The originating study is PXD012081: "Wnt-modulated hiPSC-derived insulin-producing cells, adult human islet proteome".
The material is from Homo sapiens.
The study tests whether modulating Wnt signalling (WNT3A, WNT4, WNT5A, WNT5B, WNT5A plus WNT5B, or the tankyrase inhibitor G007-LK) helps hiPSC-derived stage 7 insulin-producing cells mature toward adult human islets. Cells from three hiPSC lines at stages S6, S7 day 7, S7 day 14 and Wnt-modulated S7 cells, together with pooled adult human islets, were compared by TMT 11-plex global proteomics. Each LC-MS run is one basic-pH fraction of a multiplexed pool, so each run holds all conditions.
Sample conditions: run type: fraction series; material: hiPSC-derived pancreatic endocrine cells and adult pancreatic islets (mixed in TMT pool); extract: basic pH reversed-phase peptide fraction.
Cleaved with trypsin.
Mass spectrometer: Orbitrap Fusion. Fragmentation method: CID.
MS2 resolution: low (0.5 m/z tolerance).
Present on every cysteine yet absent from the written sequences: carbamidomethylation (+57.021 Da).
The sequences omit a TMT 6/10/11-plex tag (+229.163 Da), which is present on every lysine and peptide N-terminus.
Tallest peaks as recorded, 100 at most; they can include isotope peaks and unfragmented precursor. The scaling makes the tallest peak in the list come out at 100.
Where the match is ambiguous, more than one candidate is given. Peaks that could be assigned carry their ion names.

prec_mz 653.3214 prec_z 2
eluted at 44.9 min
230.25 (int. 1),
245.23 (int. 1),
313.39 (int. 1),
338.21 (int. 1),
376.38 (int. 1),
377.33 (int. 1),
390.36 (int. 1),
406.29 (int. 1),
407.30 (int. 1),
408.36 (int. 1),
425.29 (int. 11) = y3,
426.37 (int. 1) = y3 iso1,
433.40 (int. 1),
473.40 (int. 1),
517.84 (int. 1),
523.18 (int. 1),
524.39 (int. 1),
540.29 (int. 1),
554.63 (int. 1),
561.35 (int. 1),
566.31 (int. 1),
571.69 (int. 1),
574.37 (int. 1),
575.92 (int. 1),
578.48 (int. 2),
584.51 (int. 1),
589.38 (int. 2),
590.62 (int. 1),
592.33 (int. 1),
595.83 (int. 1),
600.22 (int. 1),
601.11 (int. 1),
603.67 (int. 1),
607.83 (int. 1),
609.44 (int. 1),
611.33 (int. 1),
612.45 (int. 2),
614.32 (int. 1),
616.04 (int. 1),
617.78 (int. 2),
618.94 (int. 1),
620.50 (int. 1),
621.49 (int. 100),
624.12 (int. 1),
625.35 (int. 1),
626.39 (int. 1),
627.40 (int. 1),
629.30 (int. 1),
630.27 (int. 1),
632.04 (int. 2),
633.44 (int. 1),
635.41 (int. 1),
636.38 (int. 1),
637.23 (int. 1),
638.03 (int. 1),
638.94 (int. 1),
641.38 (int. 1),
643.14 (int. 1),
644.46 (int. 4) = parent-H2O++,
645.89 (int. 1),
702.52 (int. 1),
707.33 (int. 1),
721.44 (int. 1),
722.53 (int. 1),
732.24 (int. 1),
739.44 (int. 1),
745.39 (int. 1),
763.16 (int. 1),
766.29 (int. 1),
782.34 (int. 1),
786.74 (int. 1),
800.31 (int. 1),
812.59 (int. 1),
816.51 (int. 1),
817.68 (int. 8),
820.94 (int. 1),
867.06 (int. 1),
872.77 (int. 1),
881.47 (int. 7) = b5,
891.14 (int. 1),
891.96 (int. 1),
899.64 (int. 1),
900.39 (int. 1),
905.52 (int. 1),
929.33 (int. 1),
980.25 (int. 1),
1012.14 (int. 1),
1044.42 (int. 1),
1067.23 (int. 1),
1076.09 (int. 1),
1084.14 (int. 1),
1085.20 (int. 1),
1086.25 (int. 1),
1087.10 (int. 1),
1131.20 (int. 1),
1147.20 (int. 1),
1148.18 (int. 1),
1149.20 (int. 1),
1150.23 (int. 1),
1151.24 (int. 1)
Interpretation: M[Oxidation]FEIDYSR
How sure: strong, 90%
Competing matches: nothing close
Precursor error: +0.7 ppm; Explained intensity: 13%; Cleavages seen: 1 of 7; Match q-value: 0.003; Protein match: Beta-galactosidase (GLB1, P16278); Residues: 31-38; Organism: Homo sapiens; Observed mass: 1304.628 Da; Stretches of unproven order: M1-D5, Y6-R8